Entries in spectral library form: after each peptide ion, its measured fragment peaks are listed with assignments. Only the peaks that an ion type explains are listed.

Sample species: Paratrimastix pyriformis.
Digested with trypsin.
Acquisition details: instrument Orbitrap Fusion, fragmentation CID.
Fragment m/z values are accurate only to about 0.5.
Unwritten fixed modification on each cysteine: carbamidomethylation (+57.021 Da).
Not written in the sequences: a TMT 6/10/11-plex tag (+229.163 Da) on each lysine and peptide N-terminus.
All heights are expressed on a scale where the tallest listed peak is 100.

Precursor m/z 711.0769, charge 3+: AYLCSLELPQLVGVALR
288.20; 12.8% <y2>
359.29; 17.0% <y3>
458.28; 17.3% <y4>
469.42; 14.1% <b6++>
476.86; 66.1% <y9++>
515.35; 64.0% <y5>
533.60; 92.7% <y10++>
590.33; 40.2% <b8++>
614.45; 27.5% <y6>
727.41; 14.2% <y7>
759.60; 53.7% <b11++>
800.15; 9.5% <b12-H2O++>
809.08; 100.0% <b12++>
837.93; 16.8% <b13++>
887.12; 69.0% <b14++>
922.58; 42.6% <b15++>
979.24; 29.0% <b16++>
1066.53; 46.1% <b7>
1067.67; 8.4% <b7 M+1>
1179.57; 49.0% <b8>
1180.41; 19.2% <b8 M+1>
Probability correct: 0.99

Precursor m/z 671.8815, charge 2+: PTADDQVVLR
271.20; 2.8% <y2-NH3>
288.30; 2.2% <y2>
370.25; 2.1% <y3-NH3>
387.33; 2.2% <y3>
428.35; 4.1% <b2>
471.41; 2.4% <a3>
486.58; 2.2% <y4>
499.38; 4.2% <b3>
614.38; 100.0% <b4 or y5>
662.98; 35.1% <precursor-H2O++>
729.47; 96.3% <y6>
730.55; 6.9% <y6 M+1>
844.46; 5.7% <y7>
857.50; 13.9% <b6>
915.51; 6.2% <y8>
928.49; 2.2% <a7>
956.49; 16.0% <b7>
957.41; 1.4% <b7 M+1>
1016.62; 4.7% <y9>
1055.59; 16.2% <b8>
1056.57; 1.3% <b8 M+1>
1168.74; 13.5% <b9>
1169.74; 2.0% <b9 M+1>
Probability correct: 0.99

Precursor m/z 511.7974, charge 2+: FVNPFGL
189.14; 29.4% <y2>
336.19; 2.0% <y3>
377.28; 4.0% <b1>
433.28; 46.9% <y4>
434.11; 1.7% <y4 M+1>
476.17; 9.7% <b2>
502.83; 100.0% <precursor-H2O++>
590.33; 84.7% <b3>
591.23; 6.2% <b3 M+1>
687.42; 3.3% <b4>
834.44; 60.2% <b5>
891.51; 45.4% <b6>
892.63; 5.6% <b6 M+1>
Probability correct: 0.99

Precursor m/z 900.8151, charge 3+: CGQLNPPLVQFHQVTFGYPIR
385.31; 9.2% <y3>
575.26; 10.5% <b3>
605.35; 27.1% <y5>
609.36; 7.1% <y10++>
688.34; 16.1% <b4>
689.15; 8.5% <b4 M+1>
742.66; 9.8% <b11++>
752.49; 12.1% <y6>
796.71; 12.8% <y13++>
802.35; 100.0% <b5>
803.31; 47.6% <b5 M+1>
811.30; 20.5% <b12++>
853.34; 33.3% <y7 or y14++>
875.19; 63.1% <b13++>
924.43; 7.0% <b14++>
952.54; 30.7% <y8>
1007.34; 12.3% <y17++>
1077.50; 8.0% <b17++>
1080.70; 46.6% <y9>
1081.84; 24.7% <y9 M+1>
1109.53; 11.4% <b8>
1158.87; 35.0% <b18++>
1208.67; 16.8% <b9>
1209.77; 10.8% <b9 M+1>
1217.74; 27.1% <y10>
1218.72; 20.2% <y10 M+1>
1336.73; 12.3% <b10>
1483.85; 15.5% <b11>
1484.84; 12.5% <b11 M+1>
1492.81; 9.8% <y12>
1493.82; 11.0% <y12 M+1>
Probability correct: 0.99